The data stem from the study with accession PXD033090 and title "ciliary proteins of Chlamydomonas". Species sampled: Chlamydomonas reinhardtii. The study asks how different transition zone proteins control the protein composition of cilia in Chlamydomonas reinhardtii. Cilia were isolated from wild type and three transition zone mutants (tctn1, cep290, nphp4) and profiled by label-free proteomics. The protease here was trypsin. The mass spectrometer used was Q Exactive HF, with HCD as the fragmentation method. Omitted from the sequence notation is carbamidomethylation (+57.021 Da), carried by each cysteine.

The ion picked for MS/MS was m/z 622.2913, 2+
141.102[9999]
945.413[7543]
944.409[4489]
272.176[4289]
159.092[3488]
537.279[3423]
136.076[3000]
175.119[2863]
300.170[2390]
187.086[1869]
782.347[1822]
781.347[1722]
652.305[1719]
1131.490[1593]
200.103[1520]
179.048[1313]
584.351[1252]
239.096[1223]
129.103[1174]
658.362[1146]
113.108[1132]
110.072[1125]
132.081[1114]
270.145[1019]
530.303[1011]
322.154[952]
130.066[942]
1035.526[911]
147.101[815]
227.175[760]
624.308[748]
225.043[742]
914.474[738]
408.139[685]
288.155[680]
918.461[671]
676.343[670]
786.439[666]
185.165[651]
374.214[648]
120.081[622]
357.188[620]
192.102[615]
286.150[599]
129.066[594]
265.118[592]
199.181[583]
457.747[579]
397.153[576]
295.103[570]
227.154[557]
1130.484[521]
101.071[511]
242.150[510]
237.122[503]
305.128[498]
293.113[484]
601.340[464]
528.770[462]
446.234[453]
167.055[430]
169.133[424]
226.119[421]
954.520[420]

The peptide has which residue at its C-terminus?
The residue is arginine (R).

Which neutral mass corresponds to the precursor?
The calculation (m/z − 1.00728) × 2 returns 1242.568 Da.

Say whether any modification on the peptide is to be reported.
None.

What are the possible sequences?
IWYEDYAQR
Conf.: high
Next best: none

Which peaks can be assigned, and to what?
Imm-Q 101.071
Imm-Y 136.076
Imm-W 159.092
y1 175.119
a2 272.176
y2-NH3 286.150
b2 300.170
y3-NH3 357.188
y3 374.214
int. YED 408.139
y4 537.279
y5 652.305
y6 781.347
y7 944.409
y8 1130.484